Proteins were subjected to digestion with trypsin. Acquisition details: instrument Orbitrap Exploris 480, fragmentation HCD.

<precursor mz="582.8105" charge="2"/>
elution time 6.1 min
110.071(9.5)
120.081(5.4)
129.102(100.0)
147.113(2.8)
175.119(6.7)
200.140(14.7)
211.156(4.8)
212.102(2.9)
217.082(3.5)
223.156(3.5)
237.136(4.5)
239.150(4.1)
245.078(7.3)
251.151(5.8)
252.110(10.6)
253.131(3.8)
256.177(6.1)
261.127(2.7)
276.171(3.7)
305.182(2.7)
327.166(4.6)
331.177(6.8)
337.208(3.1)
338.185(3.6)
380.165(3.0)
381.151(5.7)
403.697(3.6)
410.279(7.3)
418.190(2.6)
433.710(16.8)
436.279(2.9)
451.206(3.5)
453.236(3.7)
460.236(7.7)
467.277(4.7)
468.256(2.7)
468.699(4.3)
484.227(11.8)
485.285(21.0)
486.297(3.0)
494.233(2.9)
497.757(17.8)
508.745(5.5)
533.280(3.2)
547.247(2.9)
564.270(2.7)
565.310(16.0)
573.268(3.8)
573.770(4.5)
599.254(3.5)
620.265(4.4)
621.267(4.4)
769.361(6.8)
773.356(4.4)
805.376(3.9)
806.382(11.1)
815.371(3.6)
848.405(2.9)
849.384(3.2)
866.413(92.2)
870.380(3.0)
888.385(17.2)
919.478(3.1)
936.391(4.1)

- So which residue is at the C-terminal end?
  It is arginine (R).

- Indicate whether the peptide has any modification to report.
  Nope.

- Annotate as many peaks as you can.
  y1 +R 175.119; y4 +GHD 484.227; y5 +D 599.254; y7 +GL 769.361; y8 +P 866.413; y8++ 433.710; y9++ +K 497.757; y10++ +A 533.280; y8-H2O 848.405; y8-NH3 849.384; H immonium 110.071

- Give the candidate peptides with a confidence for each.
  1. VAKPGLDGHDR (99%)

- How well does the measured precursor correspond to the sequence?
  The m/z should be 582.8096 in theory, so the error is +1.5 ppm.

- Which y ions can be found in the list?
  y1, y4, y5, y7, y8, y9 and y10.

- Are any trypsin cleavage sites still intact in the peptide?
  Missed cleavages: none.